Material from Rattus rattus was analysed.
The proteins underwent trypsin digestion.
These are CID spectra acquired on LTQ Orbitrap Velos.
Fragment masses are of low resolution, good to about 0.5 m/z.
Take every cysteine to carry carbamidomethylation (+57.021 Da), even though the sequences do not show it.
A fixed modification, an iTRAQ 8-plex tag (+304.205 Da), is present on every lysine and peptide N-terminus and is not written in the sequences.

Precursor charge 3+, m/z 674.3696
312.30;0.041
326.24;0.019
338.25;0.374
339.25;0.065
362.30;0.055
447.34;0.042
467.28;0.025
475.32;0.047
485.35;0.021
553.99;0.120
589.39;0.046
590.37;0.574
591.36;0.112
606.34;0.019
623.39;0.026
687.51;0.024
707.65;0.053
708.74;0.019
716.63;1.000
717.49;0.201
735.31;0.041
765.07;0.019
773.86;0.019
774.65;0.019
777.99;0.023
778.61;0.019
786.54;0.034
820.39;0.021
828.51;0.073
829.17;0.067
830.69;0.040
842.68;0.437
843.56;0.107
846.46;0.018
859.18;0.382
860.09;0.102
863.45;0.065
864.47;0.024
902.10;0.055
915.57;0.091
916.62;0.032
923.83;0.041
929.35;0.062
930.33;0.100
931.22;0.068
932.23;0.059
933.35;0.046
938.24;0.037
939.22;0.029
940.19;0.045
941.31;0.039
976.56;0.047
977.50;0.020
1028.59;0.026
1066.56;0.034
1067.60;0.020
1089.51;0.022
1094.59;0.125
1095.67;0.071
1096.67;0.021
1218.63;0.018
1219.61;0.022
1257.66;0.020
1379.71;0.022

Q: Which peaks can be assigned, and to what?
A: 338.25 -> y2 +YR, 467.28 -> y3 +E, 623.39 -> y4 +R, 312.30 -> y4 2+, 553.99 -> y8 2+, 716.63 -> y11 2+ +PVE, 830.69 -> y13 2+ +LD, 362.30 -> b1 +G, 475.32 -> b2 +L, 590.37 -> b3 +D, 687.51 -> b4 +P, 786.54 -> b5 +V, 915.57 -> b6 +E, 1028.59 -> b7 +I, 777.99 -> b11 2+, 842.68 -> b12 2+ +E, 735.31 -> y5-NH3, 863.45 -> y6-NH3, 976.56 -> y7-NH3, 447.34 -> a2, 591.36 -> b3 isotope, 864.47 -> y6-NH3 isotope, 916.62 -> b6 isotope, 977.50 -> y7-NH3 isotope

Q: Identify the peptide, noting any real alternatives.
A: GLDPVEILQEREYR - firm, 99%

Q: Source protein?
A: SWI/SNF-related matrix-associated actin-dependent regulator of chromatin subfamily A member 4 (Smarca4, Q8K1P7, Rattus norvegicus), residues 360 to 373 (other genes whose proteins hold it: 2).